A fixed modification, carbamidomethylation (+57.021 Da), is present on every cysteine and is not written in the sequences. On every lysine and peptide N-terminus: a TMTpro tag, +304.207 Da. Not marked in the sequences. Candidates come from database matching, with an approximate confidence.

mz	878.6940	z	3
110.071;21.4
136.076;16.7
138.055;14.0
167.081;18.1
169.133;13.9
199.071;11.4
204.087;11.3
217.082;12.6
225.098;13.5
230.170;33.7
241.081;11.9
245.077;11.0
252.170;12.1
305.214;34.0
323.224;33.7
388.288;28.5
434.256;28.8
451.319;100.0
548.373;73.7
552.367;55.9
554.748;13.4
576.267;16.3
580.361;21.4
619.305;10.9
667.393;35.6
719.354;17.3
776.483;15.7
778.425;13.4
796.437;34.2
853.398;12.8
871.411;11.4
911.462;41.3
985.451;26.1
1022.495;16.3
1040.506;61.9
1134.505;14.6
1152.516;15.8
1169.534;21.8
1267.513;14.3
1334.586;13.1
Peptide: ESS(ph)ES(ph)TNT(ph)TIEDEDTK [very low, 15%] / ESS(ph)ES(ph)T(ph)NTTIEDEDTK [very low, 15%] / ES(ph)SES(ph)TNT(ph)TIEDEDTK [very low, 10%] / ES(ph)SES(ph)T(ph)NTTIEDEDTK [very low, 10%]
Observed mass: 2633.060 Da
Marked peaks (first sequence):
mz,ion
451.32,y1
552.37,y2
667.39,y3
796.44,y4
911.46,y5
1040.51,y6
434.26,b1
778.43,y4-18
1022.50,y6-18
619.31,y8-17^2
719.35,b4-98
199.07,internal-DT-18
217.08,internal-DT
245.08,internal-ED
305.21,tag ion

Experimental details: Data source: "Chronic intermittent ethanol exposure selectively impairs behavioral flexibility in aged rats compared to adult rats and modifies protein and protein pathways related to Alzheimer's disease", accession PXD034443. Sample organism: Rattus norvegicus. Sample conditions: material: hippocampus; time: aged (70 weeks old at start); extract: phosphopeptide enrichment; tmt mix: ethanol gavage and water gavage rats; fraction: 11. Protease for the digest: trypsin. Note that the instrument was Q Exactive HF.